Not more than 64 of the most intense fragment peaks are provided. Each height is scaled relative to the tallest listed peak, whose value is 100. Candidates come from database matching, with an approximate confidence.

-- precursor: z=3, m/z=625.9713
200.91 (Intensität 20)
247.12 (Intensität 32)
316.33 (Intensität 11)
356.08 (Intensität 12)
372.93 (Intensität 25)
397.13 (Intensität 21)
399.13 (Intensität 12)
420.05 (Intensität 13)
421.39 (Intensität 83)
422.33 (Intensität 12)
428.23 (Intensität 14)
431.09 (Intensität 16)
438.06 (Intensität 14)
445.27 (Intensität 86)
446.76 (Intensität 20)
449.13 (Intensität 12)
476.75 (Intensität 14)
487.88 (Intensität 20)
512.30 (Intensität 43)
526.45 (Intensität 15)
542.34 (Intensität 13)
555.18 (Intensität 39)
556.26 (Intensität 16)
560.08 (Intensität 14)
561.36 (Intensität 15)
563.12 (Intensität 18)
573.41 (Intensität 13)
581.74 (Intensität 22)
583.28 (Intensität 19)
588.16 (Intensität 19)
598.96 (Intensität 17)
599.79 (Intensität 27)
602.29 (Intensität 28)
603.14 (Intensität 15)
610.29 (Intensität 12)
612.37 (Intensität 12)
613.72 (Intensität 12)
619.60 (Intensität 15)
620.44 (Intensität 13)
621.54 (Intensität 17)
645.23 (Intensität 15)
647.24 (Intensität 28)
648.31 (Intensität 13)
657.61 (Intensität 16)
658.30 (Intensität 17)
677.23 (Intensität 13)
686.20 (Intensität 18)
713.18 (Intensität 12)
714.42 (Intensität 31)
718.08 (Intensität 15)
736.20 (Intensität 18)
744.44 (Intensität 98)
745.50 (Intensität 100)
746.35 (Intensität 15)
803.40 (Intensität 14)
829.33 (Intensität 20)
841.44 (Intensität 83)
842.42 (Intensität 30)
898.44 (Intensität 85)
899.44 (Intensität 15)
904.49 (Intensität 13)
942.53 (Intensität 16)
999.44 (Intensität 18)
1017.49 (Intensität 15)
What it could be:
* LSDVEGLYTGPPSDPNSK (99%)
Mods: none | Precursor neutral mass: 1874.892 Da | Peptide ends: one end was not made by the enzyme | Order taken from the database: L1-L7, S13-D14, P15-K18
Fragment annotation: [(445.27, "y4"), (647.24, "y6"), (744.44, "y7"), (841.44, "y8"), (421.39, "y8^2+"), (898.44, "y9"), (999.44, "y10"), (581.74, "y11^2+"), (714.42, "b7"), (428.23, "y4-NH3"), (583.28, "b6-H2O"), (1017.49, "b10-H2O"), (648.31, "y6 M+1"), (842.42, "y8 M+1"), (899.44, "y9 M+1")]

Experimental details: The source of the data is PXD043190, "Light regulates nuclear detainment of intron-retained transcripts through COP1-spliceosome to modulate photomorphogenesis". Taxon: Arabidopsis thaliana. Conditions of this sample: genotype: DCS5 overexpression (YFP tag); treatment: immunoprecipitation bait DCS5 (YFP tag). The digest was prepared with trypsin. MS instrument: Orbitrap Fusion | fragmentation: HCD. Fragment tolerance: 0.5 m/z.